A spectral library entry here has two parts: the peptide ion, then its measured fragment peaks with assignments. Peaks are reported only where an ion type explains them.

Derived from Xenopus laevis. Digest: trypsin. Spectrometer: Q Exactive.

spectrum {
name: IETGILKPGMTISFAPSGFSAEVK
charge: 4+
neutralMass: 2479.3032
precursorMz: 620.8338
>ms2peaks
  215.139 [100] [a2]
  224.103 [18] [int. PSG-H2O]
  242.113 [11] [int. PSG]
  243.134 [67] [b2]
  246.181 [45] [y2]
  272.160 [31] [int. TGI]
  288.117 [21] [int. ETG]
  344.183 [10] [b3]
  357.213 [11] [y3-H2O]
  383.192 [18] [b4-H2O]
  385.243 [12] [int. TGIL]
  401.203 [13] [b4]
  446.260 [16] [y4]
  461.238 [35] [y9 2+]
  486.293 [9] [a5]
  496.273 [14] [b5-H2O]
  500.255 [13] [int. PGMTI]
  514.286 [13] [b5]
  533.296 [32] [y5]
  627.372 [9] [b6]
  680.362 [18] [y6]
  737.381 [47] [y7]
  806.403 [10] [y8-H2O]
  824.414 [69] [y8]
  903.456 [20] [y9-H2O]
  921.468 [64] [y9]
  992.508 [10] [y10]
}
Confidence: 99%

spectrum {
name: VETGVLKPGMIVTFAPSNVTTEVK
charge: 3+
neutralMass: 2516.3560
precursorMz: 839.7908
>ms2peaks
  201.123 [53] [a2]
  229.118 [45] [b2]
  240.134 [9] [int. TGV-H2O]
  246.181 [16] [y2]
  258.145 [23] [int. TGV]
  281.125 [10] [int. PSN-H2O]
  286.120 [18] [int. PGM]
  299.135 [22] [int. PSN]
  330.167 [9] [b3]
  357.216 [9] [y3-H2O]
  369.176 [14] [b4-H2O]
  387.188 [11] [b4]
  398.204 [22] [int. PSNV]
  399.205 [25] [int. PGMI]
  476.273 [15] [y4]
  486.256 [12] [b5]
  487.762 [15] [y9 2+]
  498.274 [20] [b10-NH3 2+]
  577.320 [24] [y5]
  581.322 [17] [b6-H2O]
  599.338 [13] [b6]
  676.395 [8] [y6]
  709.413 [11] [b7-H2O]
  727.429 [11] [b7]
  790.433 [12] [y7]
  877.460 [18] [y8]
  956.500 [9] [y9-H2O]
  974.513 [100] [y9]
  1012.536 [11] [b10]
  1045.552 [28] [y10]
  1125.638 [12] [b11]
  1192.617 [11] [y11]
  1293.665 [11] [y12]
}
Confidence: 99%

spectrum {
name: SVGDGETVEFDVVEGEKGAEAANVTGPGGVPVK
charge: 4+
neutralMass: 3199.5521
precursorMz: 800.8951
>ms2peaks
  244.128 [2] [b3]
  246.181 [5] [y2]
  263.102 [5] [int. FD]
  270.108 [2] [int. GET-H2O]
  272.124 [2] [int. VGD]
  288.117 [3] [int. GET]
  302.096 [2] [int. DGE]
  311.169 [9] [int. PGGV]
  315.165 [2] [int. GEK]
  325.223 [6] [y3-H2O]
  327.202 [12] [y7 2+]
  343.233 [100] [y3]
  359.117 [2] [int. GDGE]
  359.156 [4] [b4]
  362.170 [2] [int. FDV]
  374.135 [5] [int. EFD-H2O]
  386.202 [2] [int. EKGA]
  392.143 [3] [int. EFD]
  408.221 [2] [int. PGGVP]
  442.303 [3] [y4]
  491.214 [5] [int. VEFD]
  499.324 [6] [y5]
  527.207 [3] [b6-H2O]
  545.222 [2] [b6]
  556.344 [14] [y6]
  628.255 [2] [b7-H2O]
  653.396 [40] [y7]
  710.419 [51] [y8]
  727.318 [4] [b8-H2O]
  793.461 [2] [y9-H2O]
  811.467 [64] [y9]
  874.380 [2] [b9]
  910.539 [3] [y10]
  1024.581 [2] [y11]
  1136.467 [8] [b11]
}
Confidence: 99%

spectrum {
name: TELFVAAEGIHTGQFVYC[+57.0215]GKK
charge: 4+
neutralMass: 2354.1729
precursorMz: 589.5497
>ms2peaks
  203.102 [87] [a2]
  213.087 [6] [b2-H2O]
  231.097 [100] [b2]
  258.107 [6] [int. AEG]
  308.171 [8] [int. GIH]
  318.181 [5] [int. FVA]
  326.172 [7] [b3-H2O]
  332.228 [9] [y3]
  344.180 [20] [b3]
  346.153 [8] [int. C[+57.0215]GK]
  492.261 [14] [y4]
  655.320 [24] [y5]
  754.394 [6] [y6]
  847.915 [6] [y15 2+]
  883.434 [9] [y16 2+]
  901.455 [8] [y7]
  1012.489 [6] [b18 2+]
  1086.538 [11] [y9]
  1187.588 [12] [y10]
  1324.640 [8] [y11]
}
Confidence: 99%

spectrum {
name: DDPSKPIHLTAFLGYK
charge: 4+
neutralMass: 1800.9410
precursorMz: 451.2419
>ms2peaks
  129.102 [100] [y1-H2O]
  130.086 [61] [y1-NH3]
  136.076 [84] [imm Y]
  147.077 [4] [y2-NH3 2+]
  147.113 [64] [y1]
  203.066 [22] [a2]
  231.061 [16] [b2]
  240.645 [4] [y4 2+]
  268.164 [3] [int. LTA-H2O]
  286.176 [4] [int. LTA]
  310.106 [3] [b3-H2O]
  310.175 [15] [y2]
  313.187 [5] [int. PSK]
  348.203 [6] [int. PIH]
  367.197 [76] [y3]
  423.234 [13] [int. HLTA]
  445.718 [5] [b8 2+]
  461.288 [3] [int. PIHL]
  480.283 [19] [y4]
  543.786 [15] [b10-H2O 2+]
  579.292 [5] [b11-H2O 2+]
  627.349 [4] [y5]
  633.372 [11] [int. PIHLTA]
  660.378 [4] [int. PSKPIH]
  698.390 [3] [y6]
  799.424 [6] [y7]
}
Confidence: 99%